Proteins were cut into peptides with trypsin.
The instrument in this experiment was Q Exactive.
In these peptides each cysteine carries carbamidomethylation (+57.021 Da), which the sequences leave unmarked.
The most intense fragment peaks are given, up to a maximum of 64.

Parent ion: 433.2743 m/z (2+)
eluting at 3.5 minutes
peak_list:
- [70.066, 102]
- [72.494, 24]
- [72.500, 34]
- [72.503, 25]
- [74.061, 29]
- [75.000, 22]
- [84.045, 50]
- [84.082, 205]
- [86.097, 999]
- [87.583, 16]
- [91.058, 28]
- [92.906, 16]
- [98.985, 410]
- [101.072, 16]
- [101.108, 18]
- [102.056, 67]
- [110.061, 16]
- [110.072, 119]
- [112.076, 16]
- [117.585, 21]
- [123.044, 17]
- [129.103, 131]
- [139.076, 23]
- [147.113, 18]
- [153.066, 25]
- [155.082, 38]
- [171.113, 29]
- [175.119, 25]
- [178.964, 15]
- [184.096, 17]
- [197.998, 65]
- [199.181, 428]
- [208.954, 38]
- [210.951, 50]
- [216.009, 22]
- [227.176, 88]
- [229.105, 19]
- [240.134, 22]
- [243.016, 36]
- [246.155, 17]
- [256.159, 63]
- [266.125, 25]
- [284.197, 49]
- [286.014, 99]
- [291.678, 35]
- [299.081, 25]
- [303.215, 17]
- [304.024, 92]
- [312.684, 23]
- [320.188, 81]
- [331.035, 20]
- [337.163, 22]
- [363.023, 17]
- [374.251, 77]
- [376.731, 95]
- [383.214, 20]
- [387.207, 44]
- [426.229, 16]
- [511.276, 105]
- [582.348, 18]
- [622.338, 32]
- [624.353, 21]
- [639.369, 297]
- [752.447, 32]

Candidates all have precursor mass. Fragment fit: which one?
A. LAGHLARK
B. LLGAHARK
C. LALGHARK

Candidate B, LLGAHARK. Ion matches (b and y): 5 for A, 12 for B and 6 for C.

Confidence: 99%
Marked peaks: 86.097 imm. L/I | 199.181 a2 | 639.369 y6 | 84.082 imm. K-NH3 | 129.103 y1-H2O | 110.072 imm. H | 376.731 y7 2+ | 227.176 b2 | 320.188 y6 2+ | 374.251 y3 | 256.159 y4 2+ | 284.197 b3 | 291.678 y5 2+ | 752.447 y7 | 622.338 y6-NH3 | 171.113 int LG | 266.125 int GAH | 337.163 int GAHA | 101.108 imm. K | 147.113 y1 | 582.348 y5 | 303.215 y2